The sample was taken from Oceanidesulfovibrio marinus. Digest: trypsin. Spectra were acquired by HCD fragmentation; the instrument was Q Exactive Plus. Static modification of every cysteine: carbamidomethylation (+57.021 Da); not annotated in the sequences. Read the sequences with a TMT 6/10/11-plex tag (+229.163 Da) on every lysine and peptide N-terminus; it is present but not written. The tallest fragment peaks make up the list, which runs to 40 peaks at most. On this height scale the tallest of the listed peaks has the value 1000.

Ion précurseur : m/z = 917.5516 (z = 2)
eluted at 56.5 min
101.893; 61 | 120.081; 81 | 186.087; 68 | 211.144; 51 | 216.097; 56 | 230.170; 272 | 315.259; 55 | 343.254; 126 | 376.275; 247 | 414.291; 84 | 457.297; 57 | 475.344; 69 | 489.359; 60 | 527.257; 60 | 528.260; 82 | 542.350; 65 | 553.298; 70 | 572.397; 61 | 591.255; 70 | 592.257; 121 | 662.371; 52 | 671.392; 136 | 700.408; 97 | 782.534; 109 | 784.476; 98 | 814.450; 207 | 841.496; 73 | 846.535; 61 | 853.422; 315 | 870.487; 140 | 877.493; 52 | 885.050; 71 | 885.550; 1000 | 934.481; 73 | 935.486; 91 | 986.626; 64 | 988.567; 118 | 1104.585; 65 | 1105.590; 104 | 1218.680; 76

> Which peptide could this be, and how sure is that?
LAQEIGFPIM(ox)LK [99%]

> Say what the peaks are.
y1 = 376.28 | y2 = 489.36 | y5 = 846.54 | b1 = 343.25 | b2 = 414.29 | b3 = 542.35 | b4 = 671.39 | b5 = 784.48 | b6 = 841.50 | b7 = 988.57 | y3-CH4SO = 572.40 | y5-CH4SO = 782.53 | y7-CH4SO = 986.63 | a1 = 315.26 | precursor-CH4SO²⁺ = 885.55 | immonium F = 120.08 | whole tag = 230.17

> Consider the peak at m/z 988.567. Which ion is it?
Identity of m/z 988.567: b7 - the first 7 residues (LAQEIGF), charge 1+.

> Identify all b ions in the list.
b1, b2, b3, b4, b5, b6 and b7.

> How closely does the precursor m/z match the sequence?
The m/z should be 917.5493 in theory, so the error is +2.5 ppm.